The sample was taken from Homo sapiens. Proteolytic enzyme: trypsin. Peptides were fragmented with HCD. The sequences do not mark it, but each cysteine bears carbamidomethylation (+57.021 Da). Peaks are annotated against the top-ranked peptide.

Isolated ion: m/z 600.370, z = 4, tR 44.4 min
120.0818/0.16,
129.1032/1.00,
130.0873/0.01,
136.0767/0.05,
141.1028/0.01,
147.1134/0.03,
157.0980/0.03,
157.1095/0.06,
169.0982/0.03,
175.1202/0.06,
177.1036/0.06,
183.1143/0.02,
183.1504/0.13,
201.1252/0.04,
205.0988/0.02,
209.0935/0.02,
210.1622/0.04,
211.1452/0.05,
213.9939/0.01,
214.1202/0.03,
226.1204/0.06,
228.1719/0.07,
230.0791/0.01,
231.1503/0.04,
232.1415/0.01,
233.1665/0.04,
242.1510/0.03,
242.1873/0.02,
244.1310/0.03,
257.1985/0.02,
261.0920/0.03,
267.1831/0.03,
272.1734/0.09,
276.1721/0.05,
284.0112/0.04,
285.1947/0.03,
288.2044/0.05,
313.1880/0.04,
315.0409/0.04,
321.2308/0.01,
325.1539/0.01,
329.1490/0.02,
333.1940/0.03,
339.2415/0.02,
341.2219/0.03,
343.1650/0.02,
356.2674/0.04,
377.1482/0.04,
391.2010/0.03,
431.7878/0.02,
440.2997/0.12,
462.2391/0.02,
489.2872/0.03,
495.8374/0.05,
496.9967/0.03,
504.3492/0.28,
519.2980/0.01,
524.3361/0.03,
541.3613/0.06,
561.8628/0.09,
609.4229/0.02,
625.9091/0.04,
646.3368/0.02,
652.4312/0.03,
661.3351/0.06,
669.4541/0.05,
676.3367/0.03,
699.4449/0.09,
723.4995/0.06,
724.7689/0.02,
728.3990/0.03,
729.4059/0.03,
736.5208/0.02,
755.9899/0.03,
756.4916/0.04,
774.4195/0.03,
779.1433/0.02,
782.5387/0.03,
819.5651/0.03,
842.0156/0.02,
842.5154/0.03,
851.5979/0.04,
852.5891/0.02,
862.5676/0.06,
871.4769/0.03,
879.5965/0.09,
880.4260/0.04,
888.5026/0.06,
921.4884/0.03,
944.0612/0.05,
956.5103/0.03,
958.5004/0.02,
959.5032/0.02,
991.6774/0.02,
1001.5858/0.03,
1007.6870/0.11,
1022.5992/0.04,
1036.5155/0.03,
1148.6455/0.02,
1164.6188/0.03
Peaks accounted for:
y1 +R	175.1202
y2 +P	272.1734
y4 +LR	541.3613
y5 +K	669.4541
y6 +I	782.5387
y7 +P	879.5965
y7++	440.2997
y8 +K	1007.6870
y8++	504.3492
y9++ +D	561.8628
y10++ +K	625.9091
y11++ +F	699.4449
y12++ +I	755.9899
y14++ +GD	842.0156
y16++ +GF	944.0612
b2 +KV	228.1719
b3 +K	356.2674
b6++ +GVG	285.1947
b9 +FGD	888.5026
b10 +I	1001.5858
b11 +F	1148.6455
y1-H2O	157.1095
y4-NH3	524.3361
y5-NH3	652.4312
y7-NH3	862.5676
y7-NH3++	431.7878
y8-NH3++	495.8374
b2-H2O	210.1622
b2-NH3	211.1452
b3-NH3	339.2415
b9-NH3	871.4769
int(GVG)	214.1202
int(GFGD)	377.1482
int(FKD)	391.2010
int(FKDK)	519.2980
immonium F	120.0818
y12++ iso1	756.4916
y14++ iso1	842.5154
Proposed sequence: KVKGVGFGDIFKDKPIKLRPR (confidence 0.99)
Modifications: none; Formula: C112H188N32O26; Bond coverage: 16 of 20